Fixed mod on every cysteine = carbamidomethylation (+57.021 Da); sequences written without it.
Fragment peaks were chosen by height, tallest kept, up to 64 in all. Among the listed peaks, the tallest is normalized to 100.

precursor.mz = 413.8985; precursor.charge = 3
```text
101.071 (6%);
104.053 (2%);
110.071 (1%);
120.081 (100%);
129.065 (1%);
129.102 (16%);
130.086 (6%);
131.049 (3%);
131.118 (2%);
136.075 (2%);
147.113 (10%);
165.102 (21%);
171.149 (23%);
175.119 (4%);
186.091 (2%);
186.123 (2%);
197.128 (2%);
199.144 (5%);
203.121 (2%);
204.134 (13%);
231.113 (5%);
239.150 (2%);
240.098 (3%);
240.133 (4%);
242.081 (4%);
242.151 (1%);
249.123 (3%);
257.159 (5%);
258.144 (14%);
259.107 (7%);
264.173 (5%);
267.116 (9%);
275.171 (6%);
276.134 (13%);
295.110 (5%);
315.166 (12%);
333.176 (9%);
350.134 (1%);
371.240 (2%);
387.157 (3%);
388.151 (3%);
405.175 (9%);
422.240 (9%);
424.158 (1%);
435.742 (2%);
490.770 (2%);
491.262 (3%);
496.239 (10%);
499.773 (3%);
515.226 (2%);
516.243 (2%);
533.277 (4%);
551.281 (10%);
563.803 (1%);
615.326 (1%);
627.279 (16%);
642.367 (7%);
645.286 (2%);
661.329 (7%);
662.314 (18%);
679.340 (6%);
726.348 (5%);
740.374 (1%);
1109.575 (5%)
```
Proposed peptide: LQQLDDRPVR (high, 90%)
Mass error: +0.4 ppm | Explained intensity: 11% | Bond coverage: 7 of 9 | Neutral mass: 1238.674 Da | Residues whose order the peaks leave open: L4-D5, P8-V9
Peak identities:
```text
101.071 (6%) imm. Q;
104.053 (2%) ?;
110.071 (1%) ?;
120.081 (100%) ?;
129.065 (1%) ?;
129.102 (16%) ?;
130.086 (6%) ?;
131.049 (3%) ?;
131.118 (2%) ?;
136.075 (2%) ?;
147.113 (10%) ?;
165.102 (21%) ?;
171.149 (23%) ?;
175.119 (4%) y1;
186.091 (2%) ?;
186.123 (2%) y3(2+);
197.128 (2%) ?;
199.144 (5%) ?;
203.121 (2%) ?;
204.134 (13%) ?;
231.113 (5%) ?;
239.150 (2%) ?;
240.098 (3%) ?;
240.133 (4%) ?;
242.081 (4%) ?;
242.151 (1%) b2;
249.123 (3%) ?;
257.159 (5%) y2-NH3;
258.144 (14%) ?;
259.107 (7%) ?;
264.173 (5%) y4(2+);
267.116 (9%) ?;
275.171 (6%) ?;
276.134 (13%) ?;
295.110 (5%) ?;
315.166 (12%) ?;
333.176 (9%) ?;
350.134 (1%) ?;
371.240 (2%) y3;
387.157 (3%) ?;
388.151 (3%) ?;
405.175 (9%) ?;
422.240 (9%) ?;
424.158 (1%) ?;
435.742 (2%) y7(2+);
490.770 (2%) y8-H2O(2+);
491.262 (3%) y8-NH3(2+);
496.239 (10%) ?;
499.773 (3%) y8(2+);
515.226 (2%) ?;
516.243 (2%) ?;
533.277 (4%) ?;
551.281 (10%) ?;
563.803 (1%) y9(2+);
615.326 (1%) ?;
627.279 (16%) ?;
642.367 (7%) y5;
645.286 (2%) ?;
661.329 (7%) ?;
662.314 (18%) ?;
679.340 (6%) ?;
726.348 (5%) ?;
740.374 (1%) y6-NH3;
1109.575 (5%) y9-NH3
```

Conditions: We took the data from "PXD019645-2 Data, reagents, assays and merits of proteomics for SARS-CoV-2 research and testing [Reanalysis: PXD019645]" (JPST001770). The proteins had been digested by trypsin. Run on Orbitrap Fusion Lumos.